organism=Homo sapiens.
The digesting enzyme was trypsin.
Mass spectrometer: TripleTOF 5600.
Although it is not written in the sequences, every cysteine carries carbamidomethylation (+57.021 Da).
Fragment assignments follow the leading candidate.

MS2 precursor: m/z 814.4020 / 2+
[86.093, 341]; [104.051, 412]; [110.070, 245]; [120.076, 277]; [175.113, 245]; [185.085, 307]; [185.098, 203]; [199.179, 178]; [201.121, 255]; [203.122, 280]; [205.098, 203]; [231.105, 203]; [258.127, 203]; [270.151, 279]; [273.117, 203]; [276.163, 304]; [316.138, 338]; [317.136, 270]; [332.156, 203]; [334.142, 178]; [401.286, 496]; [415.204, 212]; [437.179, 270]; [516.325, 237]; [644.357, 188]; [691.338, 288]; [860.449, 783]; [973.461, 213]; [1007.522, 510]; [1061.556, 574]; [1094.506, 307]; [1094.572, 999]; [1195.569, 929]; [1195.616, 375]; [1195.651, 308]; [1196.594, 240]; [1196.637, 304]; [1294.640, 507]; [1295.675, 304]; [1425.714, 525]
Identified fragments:
104.051: immonium M
316.138: b3-H2O
334.142: b3
401.286: y3
415.204: b4-H2O
860.449: y7
1007.522: y8
1195.616: y10
1294.640: y11
1425.714: y12
Potential peptides: {"TTMVTSFTNEDLLR": 0.90}
Molecular formula: C69H114N18O25S
Monoisotopic mass: 1626.7923 Da
Explained intensity: 32%
From protein: Chondroitin sulfate proteoglycan 4 (CSPG4, Q6UVK1)
Residues: 954-967
Organism: Homo sapiens
Observed mass: 1626.789 Da
Stretches of unproven order: T5-S6, T8-D11, L12-R14